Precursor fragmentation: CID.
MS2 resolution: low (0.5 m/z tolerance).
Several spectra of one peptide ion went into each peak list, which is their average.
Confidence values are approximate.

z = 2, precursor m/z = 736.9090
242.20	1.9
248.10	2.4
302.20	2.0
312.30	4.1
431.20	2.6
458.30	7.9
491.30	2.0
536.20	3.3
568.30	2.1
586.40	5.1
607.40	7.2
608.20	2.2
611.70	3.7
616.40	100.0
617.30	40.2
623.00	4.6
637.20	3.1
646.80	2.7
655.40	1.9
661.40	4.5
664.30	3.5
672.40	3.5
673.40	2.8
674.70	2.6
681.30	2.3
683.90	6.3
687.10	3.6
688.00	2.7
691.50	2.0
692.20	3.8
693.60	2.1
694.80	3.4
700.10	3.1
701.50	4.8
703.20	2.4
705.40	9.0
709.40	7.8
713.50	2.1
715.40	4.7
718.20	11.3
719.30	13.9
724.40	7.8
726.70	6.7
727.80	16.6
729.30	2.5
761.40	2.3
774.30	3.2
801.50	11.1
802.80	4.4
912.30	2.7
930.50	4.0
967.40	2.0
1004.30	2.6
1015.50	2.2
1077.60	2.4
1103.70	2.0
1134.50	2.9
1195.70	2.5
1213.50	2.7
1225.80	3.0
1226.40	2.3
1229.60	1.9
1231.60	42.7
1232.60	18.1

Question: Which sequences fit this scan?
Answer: IKPGFEGGQTPITK (near certain)

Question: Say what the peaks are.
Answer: 242.20 = b2+, 248.10 = y2+, 458.30 = y4+, 616.40 = y12++, 655.40 = b6-NH3+, 672.40 = b6+, 727.80 = p-H2O++, 729.30 = b7+, 801.50 = y8+, 930.50 = y9+, 1015.50 = b10+, 1077.60 = y10+, 1134.50 = y11+, 1225.80 = b12+, 1231.60 = y12+, 1232.60 = y12+ isotope

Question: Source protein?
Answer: Large ribosomal subunit protein uL15m (mrpl10, Q9Y7M5), residues 78 to 91.

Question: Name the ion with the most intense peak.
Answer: m/z 616.40, ion y12++, the last 12 residues (PGFEGGQTPITK), charge 2+.

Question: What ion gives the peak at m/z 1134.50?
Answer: The m/z 1134.50 peak is y11+, meaning the last 11 residues (GFEGGQTPITK), charge 1+.